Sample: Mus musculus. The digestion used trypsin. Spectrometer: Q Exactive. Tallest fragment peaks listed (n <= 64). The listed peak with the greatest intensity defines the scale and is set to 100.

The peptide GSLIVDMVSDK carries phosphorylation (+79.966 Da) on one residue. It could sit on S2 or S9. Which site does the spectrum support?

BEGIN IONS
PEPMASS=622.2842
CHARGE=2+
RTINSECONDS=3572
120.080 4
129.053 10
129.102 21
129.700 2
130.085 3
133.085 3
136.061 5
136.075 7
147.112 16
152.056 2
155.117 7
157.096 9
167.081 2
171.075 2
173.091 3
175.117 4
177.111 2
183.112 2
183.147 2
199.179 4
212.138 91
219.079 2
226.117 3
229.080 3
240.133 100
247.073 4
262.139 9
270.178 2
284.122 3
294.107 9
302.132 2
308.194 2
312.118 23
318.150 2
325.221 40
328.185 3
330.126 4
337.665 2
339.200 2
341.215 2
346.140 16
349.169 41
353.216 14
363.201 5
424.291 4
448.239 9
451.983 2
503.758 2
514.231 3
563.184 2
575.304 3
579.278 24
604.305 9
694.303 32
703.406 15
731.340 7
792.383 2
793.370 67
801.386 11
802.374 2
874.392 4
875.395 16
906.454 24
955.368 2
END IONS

Modified at S2: GS[Phospho]LIVDMVSDK. Evidence: y3 at 349.169, y6 at 694.303 and y7 at 793.370. Fits S2. Does not fit S9.

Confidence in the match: 0.99
What each peak is:
y1 +K	147.112
y2 +D	262.139
y3 +S	349.169
y4 +V	448.239
y5 +M	579.278
y6 +D	694.303
y7 +V	793.370
y8 +I	906.454
y1-H2O	129.102
y1-NH3	130.085
b3-H3PO4	240.133
b4-H3PO4	353.216
DM-CO internal	219.079
DM internal	247.073
VSD-H2O internal	284.122
VSD internal	302.132
IVD internal	328.185
VDM internal	346.140